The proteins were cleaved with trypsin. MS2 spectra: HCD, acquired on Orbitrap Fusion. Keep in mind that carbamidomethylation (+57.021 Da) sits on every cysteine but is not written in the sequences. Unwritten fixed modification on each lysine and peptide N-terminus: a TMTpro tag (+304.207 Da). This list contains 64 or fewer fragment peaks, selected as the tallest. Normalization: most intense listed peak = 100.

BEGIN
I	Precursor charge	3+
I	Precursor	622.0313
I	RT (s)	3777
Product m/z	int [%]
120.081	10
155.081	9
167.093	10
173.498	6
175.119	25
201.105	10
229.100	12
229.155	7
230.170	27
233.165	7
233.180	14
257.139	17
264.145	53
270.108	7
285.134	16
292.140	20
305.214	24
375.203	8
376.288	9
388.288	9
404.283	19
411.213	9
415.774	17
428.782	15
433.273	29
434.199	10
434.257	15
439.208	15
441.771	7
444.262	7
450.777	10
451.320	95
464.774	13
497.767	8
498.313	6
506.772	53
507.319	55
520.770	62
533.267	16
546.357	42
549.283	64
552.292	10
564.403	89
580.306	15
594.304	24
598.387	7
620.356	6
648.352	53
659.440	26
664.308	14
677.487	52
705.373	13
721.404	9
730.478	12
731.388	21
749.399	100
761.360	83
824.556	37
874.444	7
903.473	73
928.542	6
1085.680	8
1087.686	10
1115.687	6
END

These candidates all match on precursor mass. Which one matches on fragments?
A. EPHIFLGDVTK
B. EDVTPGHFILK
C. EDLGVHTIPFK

Option B, EDVTPGHFILK. b and y ions matched in the spectrum: 2 for A, 12 for B and 4 for C.

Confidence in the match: 99%
Assignments:
m/z 120.081: immonium F
m/z 155.081: int. PG
m/z 257.139: int. HF-CO
m/z 285.134: int. HF
m/z 292.140: int. PGH
m/z 305.214: cleaved tag
m/z 434.257: b1
m/z 439.208: int. PGHF
m/z 451.320: y1
m/z 520.770: b7++
m/z 549.283: b2
m/z 552.292: int. PGHFI
m/z 564.403: y2
m/z 594.304: b8++
m/z 620.356: a3
m/z 648.352: b3
m/z 677.487: y3
m/z 721.404: a4
m/z 731.388: b4-H2O
m/z 749.399: b4
m/z 824.556: y4
m/z 903.473: b6
m/z 1115.687: y7